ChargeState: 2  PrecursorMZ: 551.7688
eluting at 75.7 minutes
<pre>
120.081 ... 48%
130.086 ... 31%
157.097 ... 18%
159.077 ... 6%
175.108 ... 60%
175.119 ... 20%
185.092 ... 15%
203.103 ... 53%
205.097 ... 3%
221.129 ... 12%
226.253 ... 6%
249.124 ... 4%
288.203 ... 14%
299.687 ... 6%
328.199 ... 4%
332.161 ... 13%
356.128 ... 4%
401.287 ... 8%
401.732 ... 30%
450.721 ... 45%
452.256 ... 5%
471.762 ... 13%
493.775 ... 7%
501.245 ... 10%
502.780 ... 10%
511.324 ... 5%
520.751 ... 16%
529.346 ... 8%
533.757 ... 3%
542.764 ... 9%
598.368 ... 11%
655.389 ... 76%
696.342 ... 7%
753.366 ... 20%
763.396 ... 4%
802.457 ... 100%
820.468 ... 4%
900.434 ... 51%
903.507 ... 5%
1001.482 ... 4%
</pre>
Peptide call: TTFGS[+79.9663]QILR
Match probability: 99%
Modifications: phosphorylation on S5
Molecular formula: C45H76N13O17P
Calculated monoisotopic mass: 1101.5220 Da
Error: +1.0 ppm
Share of listed intensity explained: 85%
Cleavages seen: 8 of 8
Observed mass: 1101.523 Da
Assignments: 120.081 Imm-F; 175.108 a2; 175.119 y1; 185.092 b2-H2O; 203.103 b2; 205.097 int. FG; 221.129 int. TF-CO; 249.124 int. TF; 288.203 y2; 299.687 y5-H3PO4++; 328.199 y6-H3PO4++; 332.161 b3-H2O; 401.287 y3; 401.732 y7-H3PO4++; 450.721 y7++; 452.256 y8-H3PO4++; 501.245 y8++; 502.780 precursor-H3PO4++; 529.346 y4; 542.764 precursor-H2O++; 598.368 y5-H3PO4; 655.389 y6-H3PO4; 696.342 y5; 753.366 y6; 802.457 y7-H3PO4; 900.434 y7; 903.507 y8-H3PO4; 1001.482 y8

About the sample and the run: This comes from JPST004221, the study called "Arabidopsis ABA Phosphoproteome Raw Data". The sample was sourced from Arabidopsis thaliana. Sample conditions: strain: Col-0; genotype: wild type; material: shoot; treatment: abscisic acid (ABA); dose: 50 µM; time: 90 min; extract: phosphopeptide enrichment (HAMMOC). Proteolytic enzyme: trypsin. Acquisition: HCD on Q Exactive.